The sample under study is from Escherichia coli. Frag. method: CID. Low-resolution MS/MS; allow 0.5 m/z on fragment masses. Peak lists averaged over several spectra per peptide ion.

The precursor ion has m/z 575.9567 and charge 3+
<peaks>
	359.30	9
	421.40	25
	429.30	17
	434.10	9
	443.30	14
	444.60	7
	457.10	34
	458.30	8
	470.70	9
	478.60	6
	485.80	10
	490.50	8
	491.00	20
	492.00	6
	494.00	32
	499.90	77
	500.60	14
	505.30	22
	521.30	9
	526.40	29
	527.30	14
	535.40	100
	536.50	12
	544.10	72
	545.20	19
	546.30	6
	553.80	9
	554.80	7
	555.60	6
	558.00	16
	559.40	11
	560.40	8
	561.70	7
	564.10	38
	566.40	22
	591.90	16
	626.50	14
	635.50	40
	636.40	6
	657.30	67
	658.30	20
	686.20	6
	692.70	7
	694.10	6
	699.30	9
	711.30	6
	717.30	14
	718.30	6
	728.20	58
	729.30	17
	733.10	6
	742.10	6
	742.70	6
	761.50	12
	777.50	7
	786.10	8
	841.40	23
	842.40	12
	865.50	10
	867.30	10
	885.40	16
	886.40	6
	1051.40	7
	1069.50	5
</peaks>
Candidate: ENRPGYPAIAISDVSH
How sure: firm
PTMs: none
Calculated monoisotopic mass: 1724.8482 Da
Matched intensity: 66%
From protein: Phosphoheptose isomerase (gmhA, P63224)
Location: 72-87
Species: Escherichia coli
Fragment matches: b10^2 (535.40), b9^2 (499.90), y5 (544.10), y6 (657.30), y7 (728.20), b12^2 (635.50), y4 (457.10), b10-H2O^2 (526.40), y8^2 (421.40), y8 (841.40), y10^2 (505.30), y6 M+1 (658.30), y5 M+1 (545.20), y7 M+1 (729.30), b11^2 (591.90), b8 (885.40), b6 (717.30), b12-H2O^2 (626.50), b8^2 (443.30), y8 M+1 (842.40), b6-H2O (699.30), b6^2 (359.30), y4 M+1 (458.30), b15^2 (786.10), b10-H2O (1051.40), b8 M+1 (886.40), b6 M+1 (718.30), b10 (1069.50)